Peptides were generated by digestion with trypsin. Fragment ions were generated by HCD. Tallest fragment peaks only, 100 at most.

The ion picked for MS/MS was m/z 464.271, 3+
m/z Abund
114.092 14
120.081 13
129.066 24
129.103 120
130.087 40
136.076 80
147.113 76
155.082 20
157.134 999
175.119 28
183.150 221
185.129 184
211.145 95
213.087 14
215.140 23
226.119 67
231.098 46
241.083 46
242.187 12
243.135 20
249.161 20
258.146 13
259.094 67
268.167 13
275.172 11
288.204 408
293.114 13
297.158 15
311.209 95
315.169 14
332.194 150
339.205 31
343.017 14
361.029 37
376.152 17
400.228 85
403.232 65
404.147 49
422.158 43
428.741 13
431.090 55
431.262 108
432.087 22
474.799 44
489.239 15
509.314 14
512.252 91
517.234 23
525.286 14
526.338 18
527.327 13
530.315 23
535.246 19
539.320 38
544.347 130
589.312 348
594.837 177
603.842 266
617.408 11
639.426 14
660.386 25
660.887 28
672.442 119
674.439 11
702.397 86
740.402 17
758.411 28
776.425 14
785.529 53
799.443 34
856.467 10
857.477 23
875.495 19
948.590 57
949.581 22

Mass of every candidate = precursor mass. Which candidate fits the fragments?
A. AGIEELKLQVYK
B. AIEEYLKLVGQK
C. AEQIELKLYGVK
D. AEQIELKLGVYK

AIEEYLKLVGQK, choice B. How many b and y ions match? 3 for A, 14 for B, 3 for C and 3 for D.

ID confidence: 99%
Fragment assignments: y1 147.113, y2 275.172, y3 332.194, y4 431.262, y5 544.347, y6 672.442, y7 785.529, y8 948.590, y8^2+ 474.799, y9^2+ 539.320, y10^2+ 603.842, y11^2+ 660.386, b2 185.129, b9^2+ 530.315, y1-H2O 129.103, y1-NH3 130.087, y2-NH3 258.146, y3-NH3 315.169, y10-H2O^2+ 594.837, a2 157.134, internal IE-CO 215.140, internal EE-CO 231.098, internal EE-H2O 241.083, internal LK 242.187, internal IE 243.135, internal EE 259.094, internal EY 293.114, internal EEY-H2O 404.147, internal EEY 422.158, internal IEEY 535.246, imm. Y 136.076, y11^2+ 13C 660.887